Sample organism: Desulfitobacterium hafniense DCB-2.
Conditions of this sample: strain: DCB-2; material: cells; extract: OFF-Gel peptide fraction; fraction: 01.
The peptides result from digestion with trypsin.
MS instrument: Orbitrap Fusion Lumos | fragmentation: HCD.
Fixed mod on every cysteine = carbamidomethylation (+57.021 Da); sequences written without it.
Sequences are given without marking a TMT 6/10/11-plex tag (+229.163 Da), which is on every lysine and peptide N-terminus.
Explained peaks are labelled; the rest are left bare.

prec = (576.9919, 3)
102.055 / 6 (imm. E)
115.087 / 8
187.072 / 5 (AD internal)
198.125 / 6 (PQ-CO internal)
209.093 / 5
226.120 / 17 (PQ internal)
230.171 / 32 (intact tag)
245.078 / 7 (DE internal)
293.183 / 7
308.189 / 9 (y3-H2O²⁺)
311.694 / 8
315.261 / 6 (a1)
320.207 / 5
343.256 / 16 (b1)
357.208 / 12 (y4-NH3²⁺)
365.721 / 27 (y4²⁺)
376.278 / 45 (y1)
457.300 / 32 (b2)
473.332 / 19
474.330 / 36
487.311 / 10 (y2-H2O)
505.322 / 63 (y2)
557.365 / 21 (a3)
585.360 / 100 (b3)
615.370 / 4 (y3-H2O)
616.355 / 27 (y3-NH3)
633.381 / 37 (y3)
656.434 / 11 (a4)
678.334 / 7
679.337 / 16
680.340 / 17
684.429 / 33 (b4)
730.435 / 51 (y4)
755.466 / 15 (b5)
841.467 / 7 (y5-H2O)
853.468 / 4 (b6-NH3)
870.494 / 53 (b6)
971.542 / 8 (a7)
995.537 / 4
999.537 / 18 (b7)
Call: LNQVADEPQEK
Confidence: 0.99
Could also be: nothing close
Modifications: only the fixed ones | Explained intensity: 84% | Cleavages seen: 10 of 10 | Protein match: Putative formate dehydrogenase formation protein FdhE (Dhaf_4268, B8FUK3) | Measured neutral mass: 1727.954 Da